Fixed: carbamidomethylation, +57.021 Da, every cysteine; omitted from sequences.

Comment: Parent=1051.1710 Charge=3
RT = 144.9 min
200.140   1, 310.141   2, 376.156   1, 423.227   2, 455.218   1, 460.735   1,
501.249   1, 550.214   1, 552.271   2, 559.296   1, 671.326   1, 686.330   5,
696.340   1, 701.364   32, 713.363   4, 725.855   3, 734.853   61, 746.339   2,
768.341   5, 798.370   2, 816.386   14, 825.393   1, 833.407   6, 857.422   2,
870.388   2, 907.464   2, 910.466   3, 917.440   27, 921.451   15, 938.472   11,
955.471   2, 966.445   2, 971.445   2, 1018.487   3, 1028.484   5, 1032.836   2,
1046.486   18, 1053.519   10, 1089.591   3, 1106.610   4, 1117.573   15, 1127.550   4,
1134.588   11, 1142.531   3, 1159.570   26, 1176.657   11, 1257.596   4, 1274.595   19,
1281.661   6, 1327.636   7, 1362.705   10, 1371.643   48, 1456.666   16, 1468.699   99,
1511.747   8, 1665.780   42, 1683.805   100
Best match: QVEAERPQPVFTEGDPPDLETN[Deamidated]SLYYR (confident, 99%)
Formula: C139H207N35O49 | Theoretical neutral mass: 3150.4782 Da | Matched intensity: 88% | Backbone bonds with an ion: 14 of 26 | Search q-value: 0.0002 | From protein: Rhoptry protein 4 (ROP4, Q5Y808) | Species: Toxoplasma gondii | Observed mass: 3150.491 Da | Residues whose order the peaks leave open: Q1-R6, P7-Q8, P9-V10, T12-E13, G14-D15, S23-L24, Y25-R27
Labelled peaks:
* 200.140 = a2
* 310.141 = internal DPP
* 423.227 = internal PPDL
* 455.218 = internal PDLE
* 460.735 = b8-H2O++
* 501.249 = y3
* 552.271 = internal PPDLE
* 559.296 = b10-NH3++
* 686.330 = y11++
* 696.340 = b6-NH3
* 701.364 = y5
* 713.363 = b6
* 725.855 = y12-H2O++
* 734.853 = y12++
* 798.370 = y6-H2O
* 816.386 = y6
* 833.407 = b15-H2O++
* 917.440 = y7
* 921.451 = b8-NH3
* 938.472 = b8
* 1018.487 = b9-NH3
* 1028.484 = y8-H2O
* 1046.486 = y8
* 1053.519 = b19++
* 1117.573 = b10-NH3
* 1134.588 = b10
* 1142.531 = y9-NH3
* 1159.570 = y9
* 1274.595 = y10
* 1281.661 = b11
* 1371.643 = y11
* 1468.699 = y12
* 1511.747 = b13
* 1665.780 = b15-H2O
* 1683.805 = b15

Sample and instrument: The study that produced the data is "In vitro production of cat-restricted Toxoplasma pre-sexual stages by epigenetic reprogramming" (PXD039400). The study covers Homo sapiens and Toxoplasma gondii RH. Sample conditions: strain: RH AP2XII-1 mAID / AP2XI-2 mAID; material: infected human foreskin fibroblast cells; genotype: AP2XII-1 and AP2XI-2 conditional double knockdown (auxin-inducible degron); treatment: indole-3-acetic acid (AP2 depletion); time: 48 h; medium: DMEM with 10% fetal bovine serum. Cleaved with trypsin. For these measurements the instrument was Q Exactive HF.